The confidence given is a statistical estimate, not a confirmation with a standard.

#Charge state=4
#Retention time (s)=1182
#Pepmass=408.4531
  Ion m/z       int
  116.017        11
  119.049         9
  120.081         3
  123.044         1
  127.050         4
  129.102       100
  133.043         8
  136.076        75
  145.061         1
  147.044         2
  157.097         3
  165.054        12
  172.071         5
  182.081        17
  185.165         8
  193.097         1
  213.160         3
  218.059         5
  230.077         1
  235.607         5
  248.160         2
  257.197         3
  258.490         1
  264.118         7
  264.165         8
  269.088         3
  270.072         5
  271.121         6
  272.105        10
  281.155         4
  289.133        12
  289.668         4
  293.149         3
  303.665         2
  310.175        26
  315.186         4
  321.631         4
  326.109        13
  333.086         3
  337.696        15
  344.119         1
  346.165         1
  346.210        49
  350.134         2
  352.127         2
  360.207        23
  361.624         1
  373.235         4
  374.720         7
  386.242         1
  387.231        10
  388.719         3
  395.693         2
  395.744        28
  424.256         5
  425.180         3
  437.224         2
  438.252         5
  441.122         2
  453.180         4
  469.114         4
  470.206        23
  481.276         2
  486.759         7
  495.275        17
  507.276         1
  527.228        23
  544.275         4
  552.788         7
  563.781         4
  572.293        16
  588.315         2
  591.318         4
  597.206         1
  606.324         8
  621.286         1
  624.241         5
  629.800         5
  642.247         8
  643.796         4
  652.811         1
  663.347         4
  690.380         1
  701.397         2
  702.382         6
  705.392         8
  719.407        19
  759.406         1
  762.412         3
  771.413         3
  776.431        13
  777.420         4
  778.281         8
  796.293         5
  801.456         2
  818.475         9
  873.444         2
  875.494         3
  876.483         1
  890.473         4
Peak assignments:
470.206 y4
235.607 y4^2+
527.228 y5
264.118 y5^2+
321.631 y6^2+
257.197 b2
129.102 b2^2+
386.242 b3
606.324 b5
303.665 b5^2+
719.407 b6
360.207 b6^2+
818.475 b7
875.494 b8
438.252 b8^2+
495.275 b9^2+
552.788 b10^2+
453.180 y4-NH3
624.241 y6-H2O
796.293 y8-NH3
588.315 b5-H2O
701.397 b6-H2O
702.382 b6-NH3
801.456 b7-NH3
486.759 b9-NH3^2+
544.275 b10-NH3^2+
572.293 b11-H2O^2+
157.097 VG internal
172.071 GN internal
185.165 LV-CO internal
213.160 LV internal
230.077 ND internal
289.133 GCK internal
344.119 GNDG internal
350.134 EGY internal
136.076 imm Y
Candidate peptides:
  KKEGYLVGNDGCKYG [0.99]
Mods: none; Elemental formula: C71H111N19O23S; Monoisotopic mass: 1629.7821 Da; Precursor error: +0.7 ppm; Explained intensity: 52%; Backbone bonds with an ion: 9 of 14; Order not fixed by the main ion series: G4-Y5, C12-G15

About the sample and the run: Sample details: organism: Tityus metuendus; material: crude soluble venom; extract: multi-enzymatic limited digestion (trypsin, Glu-C, chymotrypsin); method: nanoLC-MS/MS, Q Exactive Plus, positive mode, DDA Top12. How were the ions fragmented? By HCD.